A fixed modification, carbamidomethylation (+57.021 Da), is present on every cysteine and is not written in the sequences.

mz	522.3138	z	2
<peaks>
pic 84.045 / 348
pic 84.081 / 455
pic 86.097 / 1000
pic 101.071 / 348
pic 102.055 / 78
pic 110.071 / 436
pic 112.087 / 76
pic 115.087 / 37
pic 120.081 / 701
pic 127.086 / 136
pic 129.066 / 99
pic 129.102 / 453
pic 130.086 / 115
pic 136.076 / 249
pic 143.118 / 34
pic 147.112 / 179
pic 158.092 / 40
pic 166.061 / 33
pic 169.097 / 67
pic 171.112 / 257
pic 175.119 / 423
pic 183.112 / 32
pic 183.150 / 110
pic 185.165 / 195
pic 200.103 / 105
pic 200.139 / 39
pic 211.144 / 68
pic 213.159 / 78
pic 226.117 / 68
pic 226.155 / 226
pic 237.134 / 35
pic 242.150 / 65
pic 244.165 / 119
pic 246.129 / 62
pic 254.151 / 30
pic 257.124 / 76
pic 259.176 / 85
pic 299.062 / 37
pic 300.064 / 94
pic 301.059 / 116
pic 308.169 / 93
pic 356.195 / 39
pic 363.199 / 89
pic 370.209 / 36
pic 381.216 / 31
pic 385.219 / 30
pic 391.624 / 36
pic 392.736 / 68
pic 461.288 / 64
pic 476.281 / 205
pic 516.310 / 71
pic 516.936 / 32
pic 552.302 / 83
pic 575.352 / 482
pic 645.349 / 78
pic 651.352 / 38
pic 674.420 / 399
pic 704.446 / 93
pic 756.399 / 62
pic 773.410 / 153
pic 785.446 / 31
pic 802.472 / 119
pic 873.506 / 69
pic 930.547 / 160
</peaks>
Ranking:
  LGAQVVITSR: confident, 99%
Modifications: none | Molecular formula: C45H82N14O14 | Calculated monoisotopic mass: 1042.6135 Da | Explained intensity: 44% | Bond coverage: 8 of 9 | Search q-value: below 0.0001 | From protein: 2,4-dienoyl-CoA reductase, mitochondrial (DPMN_170479, A0A9D4DZC3) | Location: 32-41 | Measured neutral mass: 1042.613 Da | Residues the ladder does not order: T8-S9
Fragment ions:
84.045  immonium Q-NH3
86.097  immonium L/I
101.071  immonium Q
112.087  immonium R-NH3
143.118  a2
158.092  y1-NH3
171.112  b2
175.119  y1
242.150  b3
257.124  int. GAQ
356.195  int. GAQV
363.199  y3
370.209  b4
392.736  y7-H2O 2+
476.281  y4
575.352  y5
674.420  y6
785.446  y7-NH3
802.472  y7
930.547  y9

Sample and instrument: In terms of species, the sample is from Dreissena polymorpha. The proteins were cleaved with trypsin. Spectra from Q Exactive.